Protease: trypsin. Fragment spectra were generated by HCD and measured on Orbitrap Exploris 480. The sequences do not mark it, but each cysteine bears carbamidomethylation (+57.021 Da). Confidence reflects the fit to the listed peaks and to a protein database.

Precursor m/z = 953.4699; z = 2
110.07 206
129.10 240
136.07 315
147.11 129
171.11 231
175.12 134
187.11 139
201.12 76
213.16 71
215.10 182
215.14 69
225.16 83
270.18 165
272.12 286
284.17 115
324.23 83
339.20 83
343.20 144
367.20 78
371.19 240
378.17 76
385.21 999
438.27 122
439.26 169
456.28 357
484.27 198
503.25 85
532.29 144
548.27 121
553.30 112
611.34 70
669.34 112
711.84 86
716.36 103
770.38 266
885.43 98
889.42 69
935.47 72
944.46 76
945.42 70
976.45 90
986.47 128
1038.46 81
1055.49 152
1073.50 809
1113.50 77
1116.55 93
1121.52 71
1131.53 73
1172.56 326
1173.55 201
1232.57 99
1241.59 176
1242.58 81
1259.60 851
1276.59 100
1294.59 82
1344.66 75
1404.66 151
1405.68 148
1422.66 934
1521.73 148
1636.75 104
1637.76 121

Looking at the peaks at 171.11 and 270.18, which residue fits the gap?
The distance between the peaks is 99.07, which fits the residue mass of valine (V), 99.07.

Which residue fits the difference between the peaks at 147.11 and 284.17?
The separation is 137.06, consistent with histidine (H) at residue mass 137.06.

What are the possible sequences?
LGVDVYSVSTDTHFTHK
Probability: 0.99

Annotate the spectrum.
110.07 imm(H), 129.10 y1-H2O, 136.07 imm(Y), 147.11 y1, 171.11 b2, 187.11 SV internal, 215.10 VD internal, 270.18 b3, 272.12 GVD internal, 284.17 y2, 367.20 b4-H2O, 371.19 GVDV internal, 378.17 DVY internal, 385.21 b4, 456.28 a5, 484.27 b5, 532.29 y4, 669.34 y5, 711.84 y12++, 716.36 b7-H2O, 770.38 y6, 944.46 precursor-H2O++, 986.47 y8, 1055.49 y9-H2O, 1073.50 y9, 1172.56 y10, 1241.59 y11-H2O, 1242.58 y11-NH3, 1259.60 y11, 1404.66 y12-H2O, 1422.66 y12, 1521.73 b14, 1636.75 y14, 1637.76 y14 M+1